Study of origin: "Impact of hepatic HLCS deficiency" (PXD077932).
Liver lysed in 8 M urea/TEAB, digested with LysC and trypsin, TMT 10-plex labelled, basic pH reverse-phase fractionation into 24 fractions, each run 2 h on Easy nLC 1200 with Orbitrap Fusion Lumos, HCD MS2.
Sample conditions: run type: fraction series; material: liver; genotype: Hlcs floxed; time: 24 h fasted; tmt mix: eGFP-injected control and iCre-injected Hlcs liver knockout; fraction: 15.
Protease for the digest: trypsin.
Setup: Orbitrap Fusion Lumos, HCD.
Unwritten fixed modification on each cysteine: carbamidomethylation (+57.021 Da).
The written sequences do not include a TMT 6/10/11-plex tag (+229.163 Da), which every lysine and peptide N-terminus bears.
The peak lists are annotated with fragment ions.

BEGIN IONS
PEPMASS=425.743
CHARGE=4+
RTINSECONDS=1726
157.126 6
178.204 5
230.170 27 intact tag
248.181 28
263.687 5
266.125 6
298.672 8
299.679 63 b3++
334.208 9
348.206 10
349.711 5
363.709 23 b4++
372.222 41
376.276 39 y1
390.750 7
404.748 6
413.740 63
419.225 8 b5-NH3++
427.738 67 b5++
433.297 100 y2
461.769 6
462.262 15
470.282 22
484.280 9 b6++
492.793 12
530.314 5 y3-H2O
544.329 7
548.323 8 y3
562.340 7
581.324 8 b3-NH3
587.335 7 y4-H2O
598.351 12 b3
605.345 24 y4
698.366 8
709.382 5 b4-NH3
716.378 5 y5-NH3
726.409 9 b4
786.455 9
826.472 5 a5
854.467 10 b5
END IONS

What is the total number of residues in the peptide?
11 residues long.

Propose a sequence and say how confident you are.
RPDQQLQGDGK (99%)